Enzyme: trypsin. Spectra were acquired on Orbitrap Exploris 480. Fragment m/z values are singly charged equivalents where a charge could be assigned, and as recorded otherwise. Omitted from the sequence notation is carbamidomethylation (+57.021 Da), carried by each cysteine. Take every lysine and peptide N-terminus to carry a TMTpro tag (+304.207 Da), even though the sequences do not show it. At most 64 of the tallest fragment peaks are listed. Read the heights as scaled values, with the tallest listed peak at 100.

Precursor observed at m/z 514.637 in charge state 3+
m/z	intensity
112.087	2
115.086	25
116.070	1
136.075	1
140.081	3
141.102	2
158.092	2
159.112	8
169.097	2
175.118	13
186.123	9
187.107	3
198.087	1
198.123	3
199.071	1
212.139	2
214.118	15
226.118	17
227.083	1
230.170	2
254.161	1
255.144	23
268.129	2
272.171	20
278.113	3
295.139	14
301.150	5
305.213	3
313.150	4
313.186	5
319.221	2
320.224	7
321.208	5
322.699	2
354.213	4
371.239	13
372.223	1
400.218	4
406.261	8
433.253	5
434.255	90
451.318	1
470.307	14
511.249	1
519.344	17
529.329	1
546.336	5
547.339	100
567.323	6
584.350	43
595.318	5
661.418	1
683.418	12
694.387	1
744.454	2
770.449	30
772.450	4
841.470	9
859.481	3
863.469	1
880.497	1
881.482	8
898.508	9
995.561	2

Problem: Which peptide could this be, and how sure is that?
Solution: EIPQSVNVVPR
Est. probability: 99%

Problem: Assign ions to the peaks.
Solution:
mz,ion
547.339,b2+
434.255,b1+
584.350,y5+
770.449,y7+
255.144,y2-NH3+
272.171,y2+
226.118,int. PQ
519.344,a2+
214.118,int. VN
470.307,y4+
295.139,int. PQS-H2O
175.118,y1+
371.239,y3+
683.418,y6+
841.470,b5-H2O+
186.123,y3++
898.508,y8+
881.482,y8-NH3+
406.261,a1+
159.112,int. SV-CO
567.323,y5-NH3+
301.150,int. SVN
313.186,int. VNV
313.150,int. PQS
772.450,b4+
354.213,y3-NH3+
400.218,int. SVNV
305.213,tag ion
198.123,int. PQ-CO
859.481,b5+
187.107,int. SV
158.092,y1-NH3+
995.561,y9+
112.087,immonium R-NH3
169.097,int. SV-H2O
744.454,a4+
529.329,b2-H2O+
254.161,y2-H2O+
880.497,y8-H2O+

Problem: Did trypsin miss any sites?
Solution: No site was missed.

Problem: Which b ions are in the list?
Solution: b1, b2, b4 and b5.

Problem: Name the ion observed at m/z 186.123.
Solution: Identity of m/z 186.123: y3++ - the last 3 residues (VPR), charge 2+.

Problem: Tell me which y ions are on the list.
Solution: y1, y2, y3, y4, y5, y6, y7, y8 and y9.